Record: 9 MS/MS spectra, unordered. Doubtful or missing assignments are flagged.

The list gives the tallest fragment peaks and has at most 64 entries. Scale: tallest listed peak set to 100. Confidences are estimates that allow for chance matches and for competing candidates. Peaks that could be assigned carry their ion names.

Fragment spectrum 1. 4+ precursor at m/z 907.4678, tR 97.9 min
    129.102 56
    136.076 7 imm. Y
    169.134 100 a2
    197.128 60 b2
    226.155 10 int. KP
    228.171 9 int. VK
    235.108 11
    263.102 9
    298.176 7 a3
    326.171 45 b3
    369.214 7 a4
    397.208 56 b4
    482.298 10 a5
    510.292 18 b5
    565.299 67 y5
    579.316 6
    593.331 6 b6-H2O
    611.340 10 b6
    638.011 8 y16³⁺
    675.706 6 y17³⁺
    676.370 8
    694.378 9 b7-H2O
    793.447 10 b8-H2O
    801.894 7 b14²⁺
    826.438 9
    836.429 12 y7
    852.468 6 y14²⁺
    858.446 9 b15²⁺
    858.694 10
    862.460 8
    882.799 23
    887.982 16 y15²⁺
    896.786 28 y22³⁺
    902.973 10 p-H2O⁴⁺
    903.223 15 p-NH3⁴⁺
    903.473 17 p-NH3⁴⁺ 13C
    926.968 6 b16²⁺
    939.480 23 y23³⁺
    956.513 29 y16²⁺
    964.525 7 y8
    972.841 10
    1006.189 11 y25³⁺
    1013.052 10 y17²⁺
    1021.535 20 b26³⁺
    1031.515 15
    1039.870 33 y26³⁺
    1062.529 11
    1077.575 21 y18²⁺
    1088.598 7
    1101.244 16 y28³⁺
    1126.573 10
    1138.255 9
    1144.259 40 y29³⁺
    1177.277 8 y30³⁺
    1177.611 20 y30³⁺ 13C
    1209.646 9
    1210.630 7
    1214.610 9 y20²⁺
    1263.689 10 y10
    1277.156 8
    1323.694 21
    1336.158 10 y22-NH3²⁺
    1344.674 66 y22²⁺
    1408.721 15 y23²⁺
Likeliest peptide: PVEALTTVKPYC(cam)NEIHAQAQLWLKRDPKASY, probability 0.90
Cleavages seen: 18 of 30
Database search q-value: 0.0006

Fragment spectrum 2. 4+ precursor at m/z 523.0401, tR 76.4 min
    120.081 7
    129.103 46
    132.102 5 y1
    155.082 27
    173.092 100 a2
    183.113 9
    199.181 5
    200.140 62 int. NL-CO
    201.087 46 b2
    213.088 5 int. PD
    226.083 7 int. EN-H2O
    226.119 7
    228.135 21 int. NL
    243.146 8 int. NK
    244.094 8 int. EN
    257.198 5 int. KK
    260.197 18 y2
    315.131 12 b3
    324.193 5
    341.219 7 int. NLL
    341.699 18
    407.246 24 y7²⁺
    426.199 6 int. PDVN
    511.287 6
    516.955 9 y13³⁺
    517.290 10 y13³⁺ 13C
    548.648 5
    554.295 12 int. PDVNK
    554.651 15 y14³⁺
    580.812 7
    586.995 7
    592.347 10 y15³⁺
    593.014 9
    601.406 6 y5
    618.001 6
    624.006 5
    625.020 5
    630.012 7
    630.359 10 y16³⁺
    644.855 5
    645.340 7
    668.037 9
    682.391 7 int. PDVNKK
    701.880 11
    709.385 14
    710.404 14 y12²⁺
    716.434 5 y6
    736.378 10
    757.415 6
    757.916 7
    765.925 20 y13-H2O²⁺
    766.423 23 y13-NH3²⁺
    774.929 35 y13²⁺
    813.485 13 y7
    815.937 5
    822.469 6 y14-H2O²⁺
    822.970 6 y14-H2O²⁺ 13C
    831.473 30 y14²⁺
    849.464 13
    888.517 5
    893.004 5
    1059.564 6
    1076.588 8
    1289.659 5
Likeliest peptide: AENLLEALREHPDVNKKI, probability 0.99
Cleavages seen: 10 of 17
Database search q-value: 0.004

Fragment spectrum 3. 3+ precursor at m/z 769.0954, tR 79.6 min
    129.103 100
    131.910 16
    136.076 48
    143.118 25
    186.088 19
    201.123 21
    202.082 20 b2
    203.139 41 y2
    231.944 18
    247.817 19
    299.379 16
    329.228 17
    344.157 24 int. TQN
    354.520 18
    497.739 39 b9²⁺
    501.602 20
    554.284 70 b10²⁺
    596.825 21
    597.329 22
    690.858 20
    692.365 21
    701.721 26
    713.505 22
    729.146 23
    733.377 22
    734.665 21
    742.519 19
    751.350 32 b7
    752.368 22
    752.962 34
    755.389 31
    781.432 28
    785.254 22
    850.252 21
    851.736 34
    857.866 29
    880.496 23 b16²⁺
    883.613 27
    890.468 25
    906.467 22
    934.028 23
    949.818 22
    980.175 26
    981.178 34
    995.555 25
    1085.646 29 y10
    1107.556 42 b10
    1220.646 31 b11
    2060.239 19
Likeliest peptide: NSNGHQLKDLILQKGITQNAL, probability 0.90
Cleavages seen: 7 of 20
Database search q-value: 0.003

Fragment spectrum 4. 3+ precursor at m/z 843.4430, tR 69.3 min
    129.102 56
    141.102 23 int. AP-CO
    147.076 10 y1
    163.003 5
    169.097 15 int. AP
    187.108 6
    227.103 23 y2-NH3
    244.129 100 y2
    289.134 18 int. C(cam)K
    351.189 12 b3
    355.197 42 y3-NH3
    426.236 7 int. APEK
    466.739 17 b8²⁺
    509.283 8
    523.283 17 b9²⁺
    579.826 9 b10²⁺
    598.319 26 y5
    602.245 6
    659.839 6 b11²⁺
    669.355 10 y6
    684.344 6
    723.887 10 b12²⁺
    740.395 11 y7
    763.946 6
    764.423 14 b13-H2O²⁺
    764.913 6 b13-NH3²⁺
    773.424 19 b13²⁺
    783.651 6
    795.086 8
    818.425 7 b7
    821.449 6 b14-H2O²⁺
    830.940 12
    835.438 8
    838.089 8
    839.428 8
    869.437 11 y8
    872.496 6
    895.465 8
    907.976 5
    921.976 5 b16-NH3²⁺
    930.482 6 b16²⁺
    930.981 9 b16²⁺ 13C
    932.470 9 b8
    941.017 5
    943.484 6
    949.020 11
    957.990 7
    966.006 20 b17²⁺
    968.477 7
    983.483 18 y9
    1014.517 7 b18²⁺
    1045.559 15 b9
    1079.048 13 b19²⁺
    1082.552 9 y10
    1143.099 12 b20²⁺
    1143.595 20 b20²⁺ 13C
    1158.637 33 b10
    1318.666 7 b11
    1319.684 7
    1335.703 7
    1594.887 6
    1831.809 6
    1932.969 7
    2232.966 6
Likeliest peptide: GHRPQLENLLC(cam)KVNEAAPEKPQ, probability 0.99
Cleavages seen: 16 of 21
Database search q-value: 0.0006

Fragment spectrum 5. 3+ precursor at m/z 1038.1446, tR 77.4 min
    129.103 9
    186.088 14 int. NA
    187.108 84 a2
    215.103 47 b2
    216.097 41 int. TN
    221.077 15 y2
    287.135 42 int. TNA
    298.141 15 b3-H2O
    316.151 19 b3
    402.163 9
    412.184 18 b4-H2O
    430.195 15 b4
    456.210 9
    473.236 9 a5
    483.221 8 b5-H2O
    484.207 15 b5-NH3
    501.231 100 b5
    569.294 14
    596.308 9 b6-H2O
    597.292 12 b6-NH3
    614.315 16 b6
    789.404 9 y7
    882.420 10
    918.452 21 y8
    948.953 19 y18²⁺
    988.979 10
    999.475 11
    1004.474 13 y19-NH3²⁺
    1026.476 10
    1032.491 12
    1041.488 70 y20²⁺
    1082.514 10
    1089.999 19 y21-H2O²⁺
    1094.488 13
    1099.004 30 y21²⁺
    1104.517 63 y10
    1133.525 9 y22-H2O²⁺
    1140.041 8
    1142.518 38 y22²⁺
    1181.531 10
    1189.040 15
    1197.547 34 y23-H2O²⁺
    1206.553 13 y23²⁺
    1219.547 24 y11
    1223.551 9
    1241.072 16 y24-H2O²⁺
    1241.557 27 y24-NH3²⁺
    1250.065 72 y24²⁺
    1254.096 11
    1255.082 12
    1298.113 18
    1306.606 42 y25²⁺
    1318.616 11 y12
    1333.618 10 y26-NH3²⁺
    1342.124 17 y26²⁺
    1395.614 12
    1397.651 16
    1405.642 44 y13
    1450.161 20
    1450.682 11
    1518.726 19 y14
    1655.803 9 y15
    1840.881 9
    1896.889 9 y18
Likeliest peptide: DVTNALSQSN(deam)GQGPSHLSVDGEERAIEVDS, probability 0.99
Cleavages seen: 19 of 29
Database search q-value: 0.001

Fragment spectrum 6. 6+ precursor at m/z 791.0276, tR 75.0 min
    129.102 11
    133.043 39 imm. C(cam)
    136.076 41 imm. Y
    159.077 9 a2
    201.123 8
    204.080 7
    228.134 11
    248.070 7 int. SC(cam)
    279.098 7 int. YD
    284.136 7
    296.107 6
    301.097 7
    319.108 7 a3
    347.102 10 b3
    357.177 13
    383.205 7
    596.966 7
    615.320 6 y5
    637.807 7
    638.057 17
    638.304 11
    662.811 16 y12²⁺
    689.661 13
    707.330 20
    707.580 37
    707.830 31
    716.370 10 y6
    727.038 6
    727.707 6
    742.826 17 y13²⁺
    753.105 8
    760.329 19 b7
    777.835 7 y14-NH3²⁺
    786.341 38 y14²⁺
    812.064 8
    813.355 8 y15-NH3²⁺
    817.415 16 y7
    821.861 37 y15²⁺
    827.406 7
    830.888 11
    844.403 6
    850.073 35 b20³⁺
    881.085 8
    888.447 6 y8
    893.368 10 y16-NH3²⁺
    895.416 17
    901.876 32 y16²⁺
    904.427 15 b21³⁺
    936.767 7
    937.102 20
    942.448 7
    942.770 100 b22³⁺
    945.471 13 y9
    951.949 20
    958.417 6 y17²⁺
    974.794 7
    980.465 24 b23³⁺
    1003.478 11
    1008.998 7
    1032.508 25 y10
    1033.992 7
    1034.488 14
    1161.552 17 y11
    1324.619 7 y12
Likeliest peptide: DAC(cam)LKGN(deam)FRGRRYKC(cam)LIC(cam)YDYDLC(cam)ASC(cam)YESGATTTRHTT, probability 0.60 or DAC(cam)LKGNFRGRRYKC(cam)LIC(cam)YDYDLC(cam)ASC(cam)YESGATTTRHTT via the M+1 peak, probability 0.30
A deamidated peptide is hard to tell from a heavier isotope of the unmodified one.

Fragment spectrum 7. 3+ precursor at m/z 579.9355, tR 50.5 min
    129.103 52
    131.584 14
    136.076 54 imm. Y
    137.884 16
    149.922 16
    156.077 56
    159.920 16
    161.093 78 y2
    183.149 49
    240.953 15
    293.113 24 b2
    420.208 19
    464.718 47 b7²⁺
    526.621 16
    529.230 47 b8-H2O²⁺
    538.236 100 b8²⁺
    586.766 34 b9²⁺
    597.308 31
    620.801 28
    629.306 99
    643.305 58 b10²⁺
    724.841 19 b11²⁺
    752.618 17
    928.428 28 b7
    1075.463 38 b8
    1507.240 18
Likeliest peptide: EYIRHNDM(ox)PIYEAA, probability 0.99
Cleavages seen: 7 of 13
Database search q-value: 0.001

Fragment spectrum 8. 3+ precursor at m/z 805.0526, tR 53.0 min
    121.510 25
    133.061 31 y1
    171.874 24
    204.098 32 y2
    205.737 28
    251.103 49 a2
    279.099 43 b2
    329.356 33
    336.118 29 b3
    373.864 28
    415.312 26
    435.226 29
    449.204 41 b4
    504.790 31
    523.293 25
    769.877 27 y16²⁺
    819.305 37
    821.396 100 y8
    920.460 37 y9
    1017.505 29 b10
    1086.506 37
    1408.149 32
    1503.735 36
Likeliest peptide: DYGIKSPNAASTSSNVTMTRGAAN, probability 0.90
Cleavages seen: 9 of 23
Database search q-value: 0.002

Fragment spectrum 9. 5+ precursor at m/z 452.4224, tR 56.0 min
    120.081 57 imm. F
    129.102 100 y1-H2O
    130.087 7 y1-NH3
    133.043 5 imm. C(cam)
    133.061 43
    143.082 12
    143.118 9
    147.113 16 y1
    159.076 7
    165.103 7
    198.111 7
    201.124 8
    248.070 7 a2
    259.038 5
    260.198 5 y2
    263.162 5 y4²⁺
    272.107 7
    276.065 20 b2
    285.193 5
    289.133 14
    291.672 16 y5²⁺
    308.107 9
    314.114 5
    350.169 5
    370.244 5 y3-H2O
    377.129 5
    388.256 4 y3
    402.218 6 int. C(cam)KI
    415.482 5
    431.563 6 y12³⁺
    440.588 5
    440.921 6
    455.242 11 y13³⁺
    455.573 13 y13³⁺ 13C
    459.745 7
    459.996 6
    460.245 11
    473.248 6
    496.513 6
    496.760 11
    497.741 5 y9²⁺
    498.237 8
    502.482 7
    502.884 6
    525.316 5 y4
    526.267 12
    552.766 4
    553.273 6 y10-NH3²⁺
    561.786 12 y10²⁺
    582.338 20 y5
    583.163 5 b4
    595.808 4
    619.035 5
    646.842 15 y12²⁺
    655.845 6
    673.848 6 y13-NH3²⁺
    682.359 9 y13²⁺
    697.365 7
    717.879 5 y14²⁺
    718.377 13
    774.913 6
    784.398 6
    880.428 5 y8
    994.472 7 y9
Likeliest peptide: DC(cam)FC(cam)KIAAGIKNN(-nh3)SNGHQLK, probability 0.35 or DC(cam)FC(cam)KIAAGIKNNSN(-nh3)GHQLK, probability 0.30 or DC(cam)FC(cam)KIAAGIKN(-nh3)NSNGHQLK, probability 0.10
The site of the modification is ambiguous.

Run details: Proteolytic enzyme: Asp-N. Note that the data were acquired on Orbitrap Exploris 480 with HCD fragmentation.